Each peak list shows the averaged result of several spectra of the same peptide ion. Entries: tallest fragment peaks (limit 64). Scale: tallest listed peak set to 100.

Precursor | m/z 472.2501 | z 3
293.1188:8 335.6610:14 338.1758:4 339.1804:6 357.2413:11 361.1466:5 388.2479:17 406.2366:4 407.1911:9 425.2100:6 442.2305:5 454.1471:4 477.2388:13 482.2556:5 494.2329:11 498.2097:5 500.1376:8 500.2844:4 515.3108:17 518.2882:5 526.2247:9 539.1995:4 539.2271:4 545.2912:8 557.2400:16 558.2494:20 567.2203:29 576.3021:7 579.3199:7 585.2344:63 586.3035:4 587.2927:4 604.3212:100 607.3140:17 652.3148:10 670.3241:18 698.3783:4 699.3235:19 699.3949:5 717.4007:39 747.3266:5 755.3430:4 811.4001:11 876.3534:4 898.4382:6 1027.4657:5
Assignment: ISHSC[Carbamidomethyl]LISELQK, high
Monoisotopic mass: 1413.7286 Da
Share of listed intensity explained: 58%
Bonds covered: 7 of 11
Order not shown by the fragments: I1-H3, L10-K12
Fragment ions:
293.1188,b5 2+
338.1758,b3
361.1466,internal-SC[Carbamidomethyl]L
388.2479,y3
407.1911,b4-H2O
425.2100,b4
498.2097,internal-HSC[Carbamidomethyl]L
557.2400,a5
567.2203,b5-H2O
585.2344,b5
586.3035,y5-H2O
587.2927,y5-NH3
604.3212,y5
699.3949,y6-H2O
717.4007,y6
811.4001,b7
898.4382,b8
1027.4657,b9

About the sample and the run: The material is from Zea mays. The method of fragmentation was CID.